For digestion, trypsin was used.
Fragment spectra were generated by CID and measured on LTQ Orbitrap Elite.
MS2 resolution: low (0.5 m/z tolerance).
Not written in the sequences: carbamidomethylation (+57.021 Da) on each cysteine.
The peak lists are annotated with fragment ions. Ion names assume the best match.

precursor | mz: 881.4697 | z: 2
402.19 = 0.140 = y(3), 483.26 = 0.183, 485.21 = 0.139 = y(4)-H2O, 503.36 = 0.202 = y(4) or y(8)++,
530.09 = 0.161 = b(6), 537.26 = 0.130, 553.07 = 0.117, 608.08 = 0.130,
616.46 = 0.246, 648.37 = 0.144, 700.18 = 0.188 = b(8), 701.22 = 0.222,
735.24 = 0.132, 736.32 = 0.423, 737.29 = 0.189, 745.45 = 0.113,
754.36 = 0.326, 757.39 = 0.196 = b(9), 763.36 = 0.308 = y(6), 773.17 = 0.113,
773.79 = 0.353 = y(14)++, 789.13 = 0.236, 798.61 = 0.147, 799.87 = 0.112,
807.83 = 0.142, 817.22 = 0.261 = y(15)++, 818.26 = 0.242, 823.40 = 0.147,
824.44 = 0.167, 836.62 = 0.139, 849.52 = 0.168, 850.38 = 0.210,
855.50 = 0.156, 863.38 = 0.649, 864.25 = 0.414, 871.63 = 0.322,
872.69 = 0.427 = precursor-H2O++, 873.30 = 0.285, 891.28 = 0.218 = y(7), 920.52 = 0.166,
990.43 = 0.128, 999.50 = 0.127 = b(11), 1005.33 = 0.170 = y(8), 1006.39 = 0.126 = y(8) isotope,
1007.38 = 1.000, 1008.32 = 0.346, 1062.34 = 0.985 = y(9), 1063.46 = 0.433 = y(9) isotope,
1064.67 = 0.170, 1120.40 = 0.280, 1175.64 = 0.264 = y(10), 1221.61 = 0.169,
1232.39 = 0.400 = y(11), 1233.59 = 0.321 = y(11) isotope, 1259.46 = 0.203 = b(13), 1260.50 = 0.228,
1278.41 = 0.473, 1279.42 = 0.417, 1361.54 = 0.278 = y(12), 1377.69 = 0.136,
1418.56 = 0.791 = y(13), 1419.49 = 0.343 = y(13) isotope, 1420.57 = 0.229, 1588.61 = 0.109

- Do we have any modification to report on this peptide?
  No, none to report.

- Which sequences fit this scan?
  GASKGEGLGNQFLTNIR (99%)

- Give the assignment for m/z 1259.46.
  The m/z 1259.46 peak is b(13), meaning the first 13 residues (GASKGEGLGNQFL), charge 1+.

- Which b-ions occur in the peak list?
  b6, b8, b9, b11 and b13.

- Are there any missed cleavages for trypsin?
  Missed cleavage count: 1; located after K4.